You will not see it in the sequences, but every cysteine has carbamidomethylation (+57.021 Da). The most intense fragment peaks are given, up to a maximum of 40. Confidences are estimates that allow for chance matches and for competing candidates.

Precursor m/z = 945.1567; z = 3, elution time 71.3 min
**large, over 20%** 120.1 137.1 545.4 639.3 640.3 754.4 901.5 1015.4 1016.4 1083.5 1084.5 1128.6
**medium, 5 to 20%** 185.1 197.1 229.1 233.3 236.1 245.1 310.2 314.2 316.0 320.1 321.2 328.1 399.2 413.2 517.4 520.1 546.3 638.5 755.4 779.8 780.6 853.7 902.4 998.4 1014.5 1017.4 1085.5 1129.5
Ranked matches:
  K[Label:13C(6)15N(2)]VPVLPMVAGGSGLDEFINFDPEVER[Label:13C(6)15N(4)], 0.90
Molecular formula: C115[13C]12H199N25[15N]6O39S | Monoisotopic mass: 2832.4487 Da | Error: -0.1 ppm | Share of listed intensity explained: 67% | From protein: Acetolactate synthase catalytic subunit, mitochondrial (ILV2, P07342) | Residues: 648-673 | Protein's organism: Saccharomyces cerevisiae | Order taken from the database: K1-V2, P3-L5, P6-E16, P22-E23
Ions assigned:
* 185.1 = y1 +R[Label:13C(6)15N(4)]
* 314.2 = y2 +E
* 413.2 = y3 +V
* 639.3 = y5 +PE
* 320.1 = y5++
* 754.4 = y6 +D
* 901.5 = y7 +F
* 1015.4 = y8 +N
* 1128.6 = y9 +I
* 638.5 = y10++ +F
* 236.1 = b2 +K[Label:13C(6)15N(2)]V
* 545.4 = b5 +PVL
* 779.8 = b16++
* 853.7 = b17++ +F
* 998.4 = y8-NH3
* 517.4 = a5
* 120.1 = F immonium
* 640.3 = y5 13C
* 755.4 = y6 13C
* 902.4 = y7 13C
* 1016.4 = y8 13C
* 1129.5 = y9 13C

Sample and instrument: Source organism: Saccharomyces cerevisiae. Experimental condition: material: chromatin fraction. Digestion enzyme: trypsin. Instrument = Orbitrap Fusion; fragmentation = HCD. Fragment m/z values are accurate only to about 0.5.